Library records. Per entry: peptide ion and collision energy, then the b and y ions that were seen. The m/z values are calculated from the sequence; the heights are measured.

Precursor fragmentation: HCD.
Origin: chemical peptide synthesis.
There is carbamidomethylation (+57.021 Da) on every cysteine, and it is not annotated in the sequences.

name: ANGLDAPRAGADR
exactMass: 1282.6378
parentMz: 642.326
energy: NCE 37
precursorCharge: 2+
mass_to_charge: [175.12, 186.09, 243.11, 371.70, 407.22, 418.20, 489.24, 549.79, 606.81, 1109.53]
ab: [62.6, 11.8, 22.5, 12.4, 100.0, 3.8, 12.1, 6.6, 6.5, 29.0]
annotation: ["y1", "b2", "b3", "y7^2", "y8^2", "y4", "y5", "y11^2", "y12^2", "b12"]

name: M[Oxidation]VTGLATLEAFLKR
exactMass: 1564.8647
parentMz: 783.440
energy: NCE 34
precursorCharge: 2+
mass_to_charge: [175.12, 247.11, 303.21, 348.16, 405.18, 416.30, 438.77, 489.29, 518.26, 524.81, 563.37, 581.35, 589.30, 609.86, 634.40, 660.39, 690.35, 709.92, 763.45, 803.43, 876.53, 932.48, 977.58, 1003.51, 1048.61, 1161.70, 1218.72, 1319.77, 1418.84]
ab: [27.8, 82.3, 9.6, 37.3, 25.7, 10.2, 1.2, 3.7, 13.8, 6.9, 12.1, 3.5, 6.0, 7.6, 30.1, 25.9, 2.5, 2.3, 35.1, 1.3, 32.3, 0.9, 72.6, 0.8, 100.0, 20.3, 60.4, 80.6, 3.6]
annotation: ["y1", "b2", "y2", "b3", "b4", "y3", "y7^2", "y8^2", "b5", "y9^2", "y4", "y10^2", "b6", "y11^2", "y5", "y12^2", "b7", "y13^2", "y6", "b8", "y7", "b9", "y8", "b10", "y9", "y10", "y11", "y12", "y13"]

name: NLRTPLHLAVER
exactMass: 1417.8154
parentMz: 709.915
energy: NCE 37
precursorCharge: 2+
mass_to_charge: [175.12, 228.13, 304.16, 362.71, 384.24, 416.74, 467.78, 473.29, 474.27, 485.28, 508.80, 518.30, 558.34, 587.35, 622.86, 695.42, 724.41, 832.48, 837.49, 934.55, 945.56, 1016.60, 1035.59, 1244.71]
ab: [100.0, 17.8, 11.5, 8.2, 24.4, 58.1, 7.2, 34.3, 15.7, 9.0, 30.1, 8.3, 5.6, 23.1, 4.4, 28.2, 17.7, 13.6, 5.2, 64.2, 6.6, 6.3, 36.4, 15.5]
annotation: ["y1", "b2", "y2", "y6^2", "b3", "b7^2", "y8^2", "b8^2", "y4", "b4", "b9^2", "y9^2", "b10^2", "y5", "b11^2", "b6", "y6", "b7", "y7", "y8", "b8", "b9", "y9", "b11"]

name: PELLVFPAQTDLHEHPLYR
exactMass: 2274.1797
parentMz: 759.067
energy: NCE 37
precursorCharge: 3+
mass_to_charge: [175.12, 227.10, 338.18, 340.19, 453.27, 476.24, 532.79, 548.32, 552.34, 640.82, 685.38, 704.85, 740.37, 788.90, 814.42, 862.43, 951.48, 1064.56, 1179.59, 1280.64, 1408.70, 1479.73, 1576.79, 1723.86]
ab: [16.8, 100.0, 2.0, 79.4, 19.0, 5.2, 1.7, 48.4, 2.2, 6.0, 45.6, 5.6, 9.4, 36.3, 23.3, 10.3, 29.8, 26.2, 12.0, 22.8, 7.3, 10.5, 18.8, 2.2]
annotation: ["y1", "b2", "y2", "b3", "b4", "y7^2", "y8^2", "y4", "b5", "y10^2", "y5", "y11^2", "y12^2", "y13^2", "y6", "y14^2", "y7", "y8", "y9", "y10", "y11", "y12", "y13", "y14"]

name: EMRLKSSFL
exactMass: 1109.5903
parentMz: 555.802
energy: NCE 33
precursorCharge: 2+
mass_to_charge: [132.10, 261.09, 279.17, 329.69, 366.20, 373.20, 416.72, 417.19, 453.23, 490.26, 491.28, 530.28, 581.33, 658.37, 694.41, 745.40, 832.43, 979.50, 981.55]
ab: [35.4, 3.5, 85.0, 2.9, 1.9, 12.9, 23.7, 30.6, 4.5, 40.0, 45.7, 21.1, 8.5, 100.0, 4.9, 39.3, 53.5, 22.5, 3.8]
annotation: ["y1", "b2", "y2", "b5^2", "y3", "b6^2", "b7^2", "b3", "y4", "b8^2", "y8^2", "b4", "y5", "b5", "y6", "b6", "b7", "b8", "y8"]

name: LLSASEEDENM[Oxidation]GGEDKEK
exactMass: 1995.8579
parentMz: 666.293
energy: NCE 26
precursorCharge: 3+
mass_to_charge: [147.11, 227.18, 276.16, 314.21, 385.24, 404.25, 455.20, 512.22, 519.28, 576.75, 634.26, 648.32, 698.78, 705.34, 762.36, 763.30, 806.82, 842.34, 885.85, 909.40, 942.39, 1023.44, 1088.47, 1152.48, 1267.51, 1396.55]
ab: [0.6, 17.2, 0.9, 2.6, 0.3, 1.6, 0.3, 0.6, 1.0, 1.0, 0.9, 0.3, 2.8, 0.6, 1.8, 3.3, 15.5, 10.7, 100.0, 0.7, 9.6, 1.1, 0.3, 1.1, 1.0, 0.5]
annotation: ["y1", "b2", "y2", "b3", "b4", "y3", "y8^2", "y9^2", "y4", "y10^2", "y11^2", "y5", "y12^2", "y6", "y7", "y13^2", "y14^2", "y15^2", "y16^2", "y8", "y17^2", "y9", "b10", "y10", "y11", "y12"]